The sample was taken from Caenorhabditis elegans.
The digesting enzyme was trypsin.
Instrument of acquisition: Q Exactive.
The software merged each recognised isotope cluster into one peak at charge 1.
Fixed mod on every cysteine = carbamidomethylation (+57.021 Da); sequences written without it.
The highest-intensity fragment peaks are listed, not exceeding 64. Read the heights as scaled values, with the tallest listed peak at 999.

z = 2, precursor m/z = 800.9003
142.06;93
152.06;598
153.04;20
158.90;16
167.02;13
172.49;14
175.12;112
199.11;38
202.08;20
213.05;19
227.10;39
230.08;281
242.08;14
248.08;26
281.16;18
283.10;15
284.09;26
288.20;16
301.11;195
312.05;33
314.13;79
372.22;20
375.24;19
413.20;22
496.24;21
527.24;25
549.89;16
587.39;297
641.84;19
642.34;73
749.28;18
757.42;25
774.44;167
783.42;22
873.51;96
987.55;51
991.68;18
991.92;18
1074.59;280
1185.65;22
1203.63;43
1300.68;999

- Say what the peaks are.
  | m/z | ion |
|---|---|
| 175.12 | y1 +R |
| 288.20 | y2 +I |
| 375.24 | y3 +S |
| 774.44 | y7 |
| 873.51 | y8 +V |
| 987.55 | y9 +N |
| 1074.59 | y10 +S |
| 1203.63 | y11 +E |
| 1300.68 | y12 +P |
| 230.08 | b2 +ND |
| 301.11 | b3 +A |
| 757.42 | y7-NH3 |
| 641.84 | y12-H2O^2+ |
| 642.34 | y12-NH3^2+ |
| 213.05 | b2-NH3 |
| 283.10 | b3-H2O |
| 284.09 | b3-NH3 |
| 202.08 | a2 |
| 199.11 | int(PE-CO) |
| 227.10 | int(PE) |
| 314.13 | int(PES) |
| 527.24 | int(PESNV) |

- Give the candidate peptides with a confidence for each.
  #1 NDAPESNVNTALSIR (confidence 0.99)

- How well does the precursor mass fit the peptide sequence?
  Error +0.5 ppm vs. calculated m/z 800.8999.

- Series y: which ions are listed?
  y1, y2, y3, y7, y8, y9, y10, y11 and y12.

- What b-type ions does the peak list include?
  b2 and b3.